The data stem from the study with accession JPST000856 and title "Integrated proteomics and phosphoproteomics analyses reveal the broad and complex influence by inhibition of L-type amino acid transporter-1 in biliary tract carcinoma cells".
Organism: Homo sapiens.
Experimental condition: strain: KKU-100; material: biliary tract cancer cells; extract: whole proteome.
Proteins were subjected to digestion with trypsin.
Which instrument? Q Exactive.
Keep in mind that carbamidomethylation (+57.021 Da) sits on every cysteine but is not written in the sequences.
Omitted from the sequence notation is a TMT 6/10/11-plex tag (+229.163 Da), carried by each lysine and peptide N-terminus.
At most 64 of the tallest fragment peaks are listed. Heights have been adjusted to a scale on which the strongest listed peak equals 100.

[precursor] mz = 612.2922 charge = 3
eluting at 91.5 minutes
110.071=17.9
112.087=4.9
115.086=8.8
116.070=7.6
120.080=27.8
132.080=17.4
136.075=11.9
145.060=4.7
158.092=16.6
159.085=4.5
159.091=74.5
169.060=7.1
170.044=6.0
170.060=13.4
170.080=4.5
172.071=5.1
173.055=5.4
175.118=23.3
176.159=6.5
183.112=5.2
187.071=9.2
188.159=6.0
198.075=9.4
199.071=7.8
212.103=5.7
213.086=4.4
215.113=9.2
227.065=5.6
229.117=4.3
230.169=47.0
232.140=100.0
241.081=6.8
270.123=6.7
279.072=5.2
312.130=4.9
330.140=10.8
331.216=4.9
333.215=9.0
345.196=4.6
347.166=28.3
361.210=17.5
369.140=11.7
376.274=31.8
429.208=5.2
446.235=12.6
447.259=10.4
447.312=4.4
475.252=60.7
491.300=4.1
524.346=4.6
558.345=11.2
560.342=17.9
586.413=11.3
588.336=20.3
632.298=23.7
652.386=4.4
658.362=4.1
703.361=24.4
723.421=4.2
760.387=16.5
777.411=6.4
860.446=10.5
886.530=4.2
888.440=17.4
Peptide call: MNIN[Deamidated]GQWEGEVN[Deamidated]GR (0.99)
Calculated monoisotopic mass: 1833.8519 Da; Precursor error: +1.6 ppm; Share of listed intensity explained: 66%; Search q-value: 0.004; Protein: Crk-like protein (CRKL, P46109); Protein positions: 269-282; Order not shown by the fragments: W7-E8, G9-E10
Assigned peaks: 112.09 [immonium R-NH3]; 145.06 [internal N[Deamidated]G-CO]; 158.09 [y_1-NH3]; 159.09 [immonium W]; 169.06 [internal EG-H2O]; 173.06 [internal N[Deamidated]G]; 175.12 [y_1]; 187.07 [internal EG]; 215.11 [y_2-NH3]; 229.12 [internal IN[Deamidated]]; 230.17 [whole tag]; 232.14 [y_2]; 330.14 [y_3-NH3]; 333.22 [a_1]; 347.17 [y_3]; 361.21 [b_1]; 429.21 [y_4-NH3]; 446.24 [y_4]; 447.26 [a_2]; 475.25 [b_2]; 560.34 [a_3]; 588.34 [b_3]; 632.30 [y_6]; 703.36 [b_4]; 760.39 [b_5]; 860.45 [a_6]; 888.44 [b_6]